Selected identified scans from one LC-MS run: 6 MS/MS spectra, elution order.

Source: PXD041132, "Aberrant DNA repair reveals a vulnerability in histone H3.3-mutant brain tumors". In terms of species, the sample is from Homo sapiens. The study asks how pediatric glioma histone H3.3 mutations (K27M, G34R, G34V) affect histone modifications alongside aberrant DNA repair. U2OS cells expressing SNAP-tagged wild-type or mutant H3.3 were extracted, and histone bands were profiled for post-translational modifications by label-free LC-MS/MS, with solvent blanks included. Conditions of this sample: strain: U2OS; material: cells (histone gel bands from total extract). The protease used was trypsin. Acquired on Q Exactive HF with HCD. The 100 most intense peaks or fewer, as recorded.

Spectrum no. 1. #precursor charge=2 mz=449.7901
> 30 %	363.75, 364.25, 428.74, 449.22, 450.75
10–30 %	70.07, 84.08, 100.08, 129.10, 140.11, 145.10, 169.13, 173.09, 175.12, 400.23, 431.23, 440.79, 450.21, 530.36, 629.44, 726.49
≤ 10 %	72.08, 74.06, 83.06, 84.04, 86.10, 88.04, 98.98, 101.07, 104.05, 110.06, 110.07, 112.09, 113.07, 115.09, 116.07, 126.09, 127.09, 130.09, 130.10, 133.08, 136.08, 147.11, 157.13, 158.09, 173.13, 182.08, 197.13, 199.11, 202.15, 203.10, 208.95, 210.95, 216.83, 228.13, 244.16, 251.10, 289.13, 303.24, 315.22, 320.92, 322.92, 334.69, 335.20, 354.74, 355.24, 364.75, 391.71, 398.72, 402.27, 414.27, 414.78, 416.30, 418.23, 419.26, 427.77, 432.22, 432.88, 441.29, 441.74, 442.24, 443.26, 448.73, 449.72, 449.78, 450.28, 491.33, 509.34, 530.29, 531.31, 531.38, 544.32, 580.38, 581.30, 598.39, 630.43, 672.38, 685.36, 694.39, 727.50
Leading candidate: ATPVKK[+56.0262]AK
Certainty: probable, 85%
Also possible: something else, unlikely, 15%
Theoretical neutral mass: 897.5648 Da; Backbone bonds with an ion: 6 of 7; Protein's organism: Homo sapiens; Observed mass: 897.566 Da
Ions assigned: y1 +K (147.11) | y3 +K[+56.0262]A (402.27) | y4 +K (530.36) | y5 +V (629.44) | y5^2 (315.22) | y6 +P (726.49) | y6^2 (363.75) | y7^2 +T (414.27) | b2 +AT (173.09) | y1-H2O (129.10) | y1-NH3 (130.09) | y6-NH3^2 (355.24) | a2 (145.10) | parent-H2O^2 (440.79) | int. PV-CO (169.13) | int. PV (197.13) | int. TP (199.11) | int. PVKK[+56.0262] (509.34) | imm(P) (70.07) | imm(V) (72.08) | imm(T) (74.06) | imm(K-NH3) (84.08) | y6^2+i (364.25) | y6^2+2i (364.75) | y7^2+i (414.78) | parent-H2O^2+i (441.29) | y6+i (727.50)

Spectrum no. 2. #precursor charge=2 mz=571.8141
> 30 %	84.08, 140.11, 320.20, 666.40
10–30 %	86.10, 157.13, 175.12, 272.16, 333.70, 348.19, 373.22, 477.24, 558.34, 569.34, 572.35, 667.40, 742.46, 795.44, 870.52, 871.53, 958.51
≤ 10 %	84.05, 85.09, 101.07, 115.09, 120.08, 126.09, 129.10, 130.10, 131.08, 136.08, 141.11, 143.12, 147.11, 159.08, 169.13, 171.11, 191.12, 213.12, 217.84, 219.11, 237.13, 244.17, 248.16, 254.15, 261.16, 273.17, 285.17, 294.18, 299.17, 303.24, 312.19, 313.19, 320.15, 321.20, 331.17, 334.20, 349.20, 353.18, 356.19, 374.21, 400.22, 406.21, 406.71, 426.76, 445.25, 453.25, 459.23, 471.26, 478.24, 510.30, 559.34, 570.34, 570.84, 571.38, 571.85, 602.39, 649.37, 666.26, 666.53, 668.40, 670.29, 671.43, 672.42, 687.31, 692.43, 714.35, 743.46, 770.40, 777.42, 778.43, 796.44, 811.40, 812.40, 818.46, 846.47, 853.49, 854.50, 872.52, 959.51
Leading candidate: K[+56.0262]YEPPVPTR
Certainty: probable, 90%
Theoretical neutral mass: 1141.6132 Da; Backbone bonds with an ion: 6 of 8; Protein's organism: Homo sapiens; Observed mass: 1141.614 Da
Ions assigned: y1 +R (175.12) | y3 +PT (373.22) | y5 +PV (569.34) | y5^2 (285.17) | y6 +P (666.40) | y6^2 (333.70) | y7 +E (795.44) | y8 +Y (958.51) | b2 +K[+56.0262]Y (348.19) | b3 +E (477.24) | y3-NH3 (356.19) | y6-NH3 (649.37) | y7-H2O (777.42) | b2-NH3 (331.17) | b3-H2O (459.23) | a1 (157.13) | a2 (320.20) | int. PPV (294.18) | imm(E-H2O) (84.05) | imm(Y) (136.08) | a2+i (321.20) | y6^2+i (334.20) | b2+i (349.20) | b3+i (478.24) | y5+i (570.34) | y6+i (667.40) | y6+2i (668.40) | y7-H2O+i (778.43) | y7+i (796.44) | y8+i (959.51)

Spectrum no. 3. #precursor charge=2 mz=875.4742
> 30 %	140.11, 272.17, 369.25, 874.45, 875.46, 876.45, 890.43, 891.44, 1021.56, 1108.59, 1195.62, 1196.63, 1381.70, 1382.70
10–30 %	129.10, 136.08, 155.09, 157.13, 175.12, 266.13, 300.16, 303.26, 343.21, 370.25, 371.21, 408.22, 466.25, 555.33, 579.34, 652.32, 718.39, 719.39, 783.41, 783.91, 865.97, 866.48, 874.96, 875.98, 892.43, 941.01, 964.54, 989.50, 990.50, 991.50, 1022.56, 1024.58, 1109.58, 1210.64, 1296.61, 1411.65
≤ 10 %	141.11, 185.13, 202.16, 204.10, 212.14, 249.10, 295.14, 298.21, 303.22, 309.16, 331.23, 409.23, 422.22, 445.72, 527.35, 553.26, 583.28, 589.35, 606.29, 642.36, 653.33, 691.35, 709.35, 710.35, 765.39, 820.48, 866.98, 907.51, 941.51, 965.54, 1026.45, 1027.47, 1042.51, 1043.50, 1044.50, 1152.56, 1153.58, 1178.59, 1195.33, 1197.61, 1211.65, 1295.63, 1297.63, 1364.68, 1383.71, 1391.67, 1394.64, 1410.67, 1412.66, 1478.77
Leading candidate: ALK[+56.0262]WSSGGSGK[+56.0262]LGHPR
Certainty: probable, 90%
Theoretical neutral mass: 1748.9322 Da; Backbone bonds with an ion: 12 of 15; Protein's organism: Homo sapiens; Observed mass: 1748.934 Da
Ions assigned: y1 +R (175.12) | y2 +P (272.17) | y4 +GH (466.25) | y5 +L (579.34) | y7 +GK[+56.0262] (820.48) | y8 +S (907.51) | y9 +G (964.54) | y10 +G (1021.56) | y11 +S (1108.59) | y12 +S (1195.62) | y13 +W (1381.70) | y13^2 (691.35) | y14^2 +K[+56.0262] (783.41) | b2 +AL (185.13) | b3 +K[+56.0262] (369.25) | b4 +W (555.33) | b5 +S (642.36) | b8^2 +SGG (422.22) | b14 (1478.77) | y12-NH3 (1178.59) | y13-NH3 (1364.68) | a2 (157.13) | int. LK[+56.0262] (298.21) | int. K[+56.0262]W-CO (343.21) | int. K[+56.0262]W (371.21) | b3+i (370.25) | y14^2+i (783.91) | y10+i (1022.56) | y11+i (1109.58) | y12+i (1196.63) | y13+i (1382.70) | y13+2i (1383.71)

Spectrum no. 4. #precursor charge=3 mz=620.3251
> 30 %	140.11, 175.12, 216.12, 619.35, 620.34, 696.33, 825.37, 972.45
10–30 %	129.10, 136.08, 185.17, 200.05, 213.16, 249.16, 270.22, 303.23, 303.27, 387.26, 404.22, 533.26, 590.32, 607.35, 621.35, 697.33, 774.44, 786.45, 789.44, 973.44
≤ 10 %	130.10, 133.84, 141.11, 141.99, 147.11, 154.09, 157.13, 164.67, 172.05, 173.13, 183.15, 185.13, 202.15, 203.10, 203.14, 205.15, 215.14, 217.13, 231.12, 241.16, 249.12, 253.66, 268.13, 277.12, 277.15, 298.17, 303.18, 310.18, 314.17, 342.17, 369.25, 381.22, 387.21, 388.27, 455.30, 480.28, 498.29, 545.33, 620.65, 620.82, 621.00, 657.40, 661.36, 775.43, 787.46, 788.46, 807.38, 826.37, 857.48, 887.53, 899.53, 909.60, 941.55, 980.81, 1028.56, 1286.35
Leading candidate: LYEK[+56.0262]K[+56.0262]IFEYETQR
Certainty: probable, 90%
Theoretical neutral mass: 1857.9513 Da; Backbone bonds with an ion: 10 of 12; Protein's organism: Homo sapiens; Observed mass: 1857.953 Da
Ions assigned: y1 +R (175.12) | y2 +Q (303.18) | y3 +T (404.22) | y4 +E (533.26) | y5 +Y (696.33) | y6 +E (825.37) | y7 +F (972.45) | b2 +LY (277.15) | b4 +EK[+56.0262] (590.32) | b5 +K[+56.0262] (774.44) | b6 +I (887.53) | a2 (249.16) | int. EK[+56.0262]K[+56.0262]-H2O (480.28) | int. EK[+56.0262]K[+56.0262] (498.29) | int. YEK[+56.0262]K[+56.0262] (661.36) | imm(Y) (136.08) | y5+i (697.33) | y7+i (973.44)

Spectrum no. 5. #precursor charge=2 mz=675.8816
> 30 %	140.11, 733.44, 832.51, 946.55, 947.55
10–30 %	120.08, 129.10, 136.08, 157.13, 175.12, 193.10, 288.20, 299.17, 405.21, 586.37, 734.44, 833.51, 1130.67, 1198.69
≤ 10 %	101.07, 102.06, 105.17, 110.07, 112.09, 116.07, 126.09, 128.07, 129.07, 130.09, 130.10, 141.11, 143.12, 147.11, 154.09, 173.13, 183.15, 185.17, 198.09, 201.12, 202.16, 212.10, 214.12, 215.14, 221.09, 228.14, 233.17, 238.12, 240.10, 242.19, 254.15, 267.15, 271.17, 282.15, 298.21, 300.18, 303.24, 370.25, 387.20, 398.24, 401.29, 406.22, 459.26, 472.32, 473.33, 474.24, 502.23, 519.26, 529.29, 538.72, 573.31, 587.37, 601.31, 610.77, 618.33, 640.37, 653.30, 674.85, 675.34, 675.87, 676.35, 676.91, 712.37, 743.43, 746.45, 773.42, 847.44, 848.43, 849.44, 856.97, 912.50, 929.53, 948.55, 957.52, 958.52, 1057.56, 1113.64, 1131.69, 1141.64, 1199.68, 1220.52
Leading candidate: GYK[+56.0262]NVFNALIR
Certainty: probable, 90%
Theoretical neutral mass: 1349.7456 Da; Backbone bonds with an ion: 9 of 10; Protein's organism: Homo sapiens; Observed mass: 1349.749 Da
Ions assigned: y1 +R (175.12) | y2 +I (288.20) | y3 +L (401.29) | y4 +A (472.32) | y5 +N (586.37) | y6 +F (733.44) | y7 +V (832.51) | y8 +N (946.55) | y9 +K[+56.0262] (1130.67) | b2 +GY (221.09) | b3 +K[+56.0262] (405.21) | b4 +N (519.26) | b5 +V (618.33) | y2-NH3 (271.17) | y8-NH3 (929.53) | y9-NH3 (1113.64) | b3-H2O (387.20) | b4-NH3 (502.23) | a2 (193.10) | int. NV (214.12) | int. ALI (298.21) | int. K[+56.0262]N (299.17) | int. K[+56.0262]NV (398.24) | imm(R-NH3) (112.09) | imm(F) (120.08) | imm(Y) (136.08) | int. K[+56.0262]N+i (300.18) | b3+i (406.22) | y4+i (473.33) | y5+i (587.37) | y6+i (734.44) | y7+i (833.51) | y8+i (947.55) | y8+2i (948.55)

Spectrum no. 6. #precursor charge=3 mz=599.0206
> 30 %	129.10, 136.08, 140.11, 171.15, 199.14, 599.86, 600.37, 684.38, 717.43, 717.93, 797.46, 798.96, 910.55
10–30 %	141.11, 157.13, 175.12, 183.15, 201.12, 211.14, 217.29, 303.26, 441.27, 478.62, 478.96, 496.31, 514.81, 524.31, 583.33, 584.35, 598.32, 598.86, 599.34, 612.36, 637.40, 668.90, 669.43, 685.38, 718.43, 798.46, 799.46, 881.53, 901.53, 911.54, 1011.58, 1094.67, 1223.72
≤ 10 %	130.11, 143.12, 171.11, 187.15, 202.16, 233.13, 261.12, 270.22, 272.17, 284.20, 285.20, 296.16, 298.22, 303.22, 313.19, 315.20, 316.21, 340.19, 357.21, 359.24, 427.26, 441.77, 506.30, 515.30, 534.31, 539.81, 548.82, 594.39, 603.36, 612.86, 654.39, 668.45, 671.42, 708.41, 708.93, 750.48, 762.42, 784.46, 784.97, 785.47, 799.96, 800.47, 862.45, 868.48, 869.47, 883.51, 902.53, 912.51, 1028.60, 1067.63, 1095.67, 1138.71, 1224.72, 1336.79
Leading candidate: VVYPLEK[+56.0262]LLTSHK[+56.0262]R
Certainty: probable, 90%
Theoretical neutral mass: 1794.0404 Da; Backbone bonds with an ion: 12 of 13; Protein's organism: Homo sapiens; Observed mass: 1794.040 Da
Ions assigned: y1 +R (175.12) | y2 +K[+56.0262] (359.24) | y3 +H (496.31) | y4 +S (583.33) | y5 +T (684.38) | y6 +L (797.46) | y7 +L (910.55) | y8 +K[+56.0262] (1094.67) | y9 +E (1223.72) | y9^2 (612.36) | y10 +L (1336.79) | y10^2 (668.90) | y11^2 +P (717.43) | y11^3 (478.62) | y12^2 +Y (798.96) | b2 +VV (199.14) | y9-H2O^2 (603.36) | b7-NH3 (868.48) | a2 (171.15) | int. PL-CO (183.15) | int. PL (211.14) | int. YP-CO (233.13) | int. YP (261.12) | int. PLE (340.19) | int. LEK[+56.0262] (427.26) | int. PLEK[+56.0262] (524.31) | int. PLEK[+56.0262]L (637.40) | imm(Y) (136.08) | y11^3+i (478.96) | y9^2+i (612.86) | y5+i (685.38) | y11^2+i (717.93) | y6+i (798.46) | y12^2+i (799.46) | y12^2+2i (799.96) | y12^2+3i (800.47) | y8+i (1095.67) | y9+i (1224.72)